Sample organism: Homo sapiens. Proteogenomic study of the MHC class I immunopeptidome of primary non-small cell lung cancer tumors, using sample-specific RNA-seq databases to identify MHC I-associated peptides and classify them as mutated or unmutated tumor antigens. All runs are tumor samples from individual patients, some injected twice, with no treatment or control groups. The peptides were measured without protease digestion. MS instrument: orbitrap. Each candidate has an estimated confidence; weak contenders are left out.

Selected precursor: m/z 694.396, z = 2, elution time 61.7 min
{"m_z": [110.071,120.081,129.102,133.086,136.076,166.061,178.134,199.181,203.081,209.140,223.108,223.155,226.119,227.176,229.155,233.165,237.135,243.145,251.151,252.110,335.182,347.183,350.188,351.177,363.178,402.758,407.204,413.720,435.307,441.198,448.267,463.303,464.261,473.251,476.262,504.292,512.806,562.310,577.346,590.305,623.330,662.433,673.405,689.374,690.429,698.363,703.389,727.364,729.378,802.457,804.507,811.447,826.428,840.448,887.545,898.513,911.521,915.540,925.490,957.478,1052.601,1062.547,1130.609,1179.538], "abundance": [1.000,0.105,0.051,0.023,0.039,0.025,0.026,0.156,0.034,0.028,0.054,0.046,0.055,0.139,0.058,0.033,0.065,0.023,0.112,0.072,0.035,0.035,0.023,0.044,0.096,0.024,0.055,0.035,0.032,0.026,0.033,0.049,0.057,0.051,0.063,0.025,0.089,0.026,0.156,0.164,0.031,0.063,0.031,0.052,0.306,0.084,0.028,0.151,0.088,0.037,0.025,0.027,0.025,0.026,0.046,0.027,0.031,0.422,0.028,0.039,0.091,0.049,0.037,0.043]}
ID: LLVHNLPQHLFG (0.99)
PTMs: none; Monoisotopic mass: 1386.7772 Da; Share of listed intensity explained: 71%; Measured neutral mass: 1386.777 Da
Ion assignments:
* 110.071 = imm(H)
* 120.081 = imm(F)
* 199.181 = a2
* 209.140 = VH-CO internal
* 223.108 = y2
* 223.155 = HL-CO internal
* 226.119 = PQ internal
* 227.176 = b2
* 237.135 = VH internal
* 251.151 = HL internal
* 252.110 = HN internal
* 351.177 = VHN internal
* 363.178 = PQH internal
* 435.307 = a4
* 463.303 = b4
* 464.261 = LVHN internal
* 473.251 = y4
* 476.262 = LPQH internal
* 577.346 = b5
* 623.330 = PQHLF internal
* 662.433 = a6
* 673.405 = b6-NH3
* 690.429 = b6
* 698.363 = y6
* 811.447 = y7
* 887.545 = a8
* 898.513 = b8-NH3
* 915.540 = b8
* 925.490 = y8
* 1052.601 = b9
* 1062.547 = y9